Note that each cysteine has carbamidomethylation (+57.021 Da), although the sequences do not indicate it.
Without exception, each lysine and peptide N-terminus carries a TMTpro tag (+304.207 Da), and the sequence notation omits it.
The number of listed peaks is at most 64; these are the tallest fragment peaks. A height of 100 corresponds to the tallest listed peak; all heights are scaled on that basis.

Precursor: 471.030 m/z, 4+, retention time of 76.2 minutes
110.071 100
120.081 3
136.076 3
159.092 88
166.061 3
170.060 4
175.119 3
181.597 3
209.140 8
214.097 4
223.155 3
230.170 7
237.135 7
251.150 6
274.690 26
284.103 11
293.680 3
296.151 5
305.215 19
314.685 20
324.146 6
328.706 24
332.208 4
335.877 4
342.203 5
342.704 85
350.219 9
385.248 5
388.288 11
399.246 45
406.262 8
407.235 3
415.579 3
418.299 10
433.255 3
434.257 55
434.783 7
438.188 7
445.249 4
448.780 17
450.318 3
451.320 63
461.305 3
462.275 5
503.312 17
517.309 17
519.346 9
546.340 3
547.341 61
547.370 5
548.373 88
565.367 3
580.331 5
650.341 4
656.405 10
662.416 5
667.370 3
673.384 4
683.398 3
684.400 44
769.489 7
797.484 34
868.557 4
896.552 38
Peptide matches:
* ELHLVHWNPK (prob. 0.99)
Chemical formula: C76[13C]14H139N19[15N]4O20
Intensity explained: 82%
Specificity: one end was not made by the enzyme
Order taken from the database: none
Fragment matches: 110.07 = imm. H, 159.09 = imm. W, 548.37 = y2, 342.70 = b3++, 451.32 = y1, 547.34 = b2, 434.26 = b1, 399.25 = b4++, 684.40 = b3, 896.55 = b5, 797.48 = b4, 274.69 = y2++, 305.22 = whole tag, 517.31 = b6++, 448.78 = b5++, 656.41 = a3, 350.22 = internal-HLV, 519.35 = a2, 406.26 = a1, 209.14 = internal-VH-CO, 237.14 = internal-VH, 769.49 = a4, 438.19 = internal-HWN, 251.15 = internal-LH, 324.15 = internal-HW, 662.42 = y3, 296.15 = internal-HW-CO, 868.56 = a5, 445.25 = b8+++, 407.24 = b7+++, 223.16 = internal-LH-CO, 667.37 = b8++

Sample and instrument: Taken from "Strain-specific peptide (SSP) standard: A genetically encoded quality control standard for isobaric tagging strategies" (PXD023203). The sample originates from Mus musculus. A TMTpro 16-plex reference sample built from liver proteomes of eight genetically divergent mouse strains serves as a standard to measure reporter-ion interference, using peptides carrying strain-specific missense variants. The same mixed standard was injected in triplicate with three acquisition methods (high-resolution MS2, SPS-MS3, real-time-search MS3), each with and without FAIMS ion mobility. Recorded for this sample: material: liver; mixed channels: liver from 8 mouse strains (129S1/SvImJ, A/J, C57BL/6J, CAST/EiJ, NOD/ShiLtJ, NZO/HlLtJ, PWK/PhJ, WSB/EiJ). Digestion protease: trypsin. The instrument was Orbitrap Eclipse, and the fragmentation method was HCD.